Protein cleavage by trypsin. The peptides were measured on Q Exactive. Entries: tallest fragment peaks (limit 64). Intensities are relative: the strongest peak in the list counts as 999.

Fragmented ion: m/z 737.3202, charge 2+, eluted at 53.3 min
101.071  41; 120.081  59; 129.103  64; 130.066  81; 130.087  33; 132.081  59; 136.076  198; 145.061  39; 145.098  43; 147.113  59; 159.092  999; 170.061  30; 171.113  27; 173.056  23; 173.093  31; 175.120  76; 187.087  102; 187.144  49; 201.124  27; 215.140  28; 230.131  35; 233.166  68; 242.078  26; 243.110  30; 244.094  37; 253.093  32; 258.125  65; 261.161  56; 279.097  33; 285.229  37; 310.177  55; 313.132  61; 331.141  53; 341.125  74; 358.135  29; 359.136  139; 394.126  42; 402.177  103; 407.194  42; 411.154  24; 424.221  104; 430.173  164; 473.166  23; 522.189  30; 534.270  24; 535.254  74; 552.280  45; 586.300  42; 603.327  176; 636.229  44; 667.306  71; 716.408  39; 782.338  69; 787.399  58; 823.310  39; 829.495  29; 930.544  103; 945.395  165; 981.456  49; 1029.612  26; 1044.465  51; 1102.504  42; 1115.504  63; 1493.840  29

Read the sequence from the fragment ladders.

Precursor m/z 737.3202 at 2+ works out to 1472.626 Da neutral mass.

Beginning at water plus a proton (19.018), read the y ions from the C-terminus:
y1 147.113: +128.095 = K
y2 310.177: +163.064 = Y
y3 424.221: +114.044 = N
y4 552.280: +128.059 = Q
y5 667.306: +115.026 = D
y6 782.338: +115.032 = D
y7 945.395: +163.057 = Y
y8 1044.465: +99.070 = V
y9 1115.504: +71.039 = A
From the last y ion to the whole peptide (MH+): 358.13 = residues not identified by this step

Here is the b series, read from the N-terminus and starting from a proton (1.007):
b2 173.056: +172.049 = a gap consistent with D + G
b3 359.136: +186.080 = W
b4 430.173: +71.037 = A

These singly charged ions give only part of the sequence: {172.049}WAVYDDQNYK.

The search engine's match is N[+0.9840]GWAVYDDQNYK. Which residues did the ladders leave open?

N[+0.9840]G accounts for the 172.049 gap (calc. 172.048).
The peptide's calculated mass is 1472.621 Da.

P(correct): 99%
Fragment ions: 101.071: imm. Q, 129.103: y_1-H2O, 130.087: y_1-NH3, 136.076: imm. Y, 145.061: a_2, 147.113: y_1, 159.092: imm. W, 171.113: int AV, 173.056: b_2, 230.131: int WA-CO, 243.110: int QN, 244.094: int DQ, 258.125: int WA, 279.097: int YD, 310.177: y_2, 331.141: a_3, 341.125: b_3-H2O, 358.135: int DQN, 359.136: b_3, 394.126: int YDD, 402.177: a_4, 407.194: y_3-NH3, 424.221: y_3, 430.173: b_4, 473.166: int DDQN, 522.189: int YDDQ, 534.270: y_4-H2O, 535.254: y_4-NH3, 552.280: y_4, 667.306: y_5, 782.338: y_6, 945.395: y_7, 1044.465: y_8, 1115.504: y_9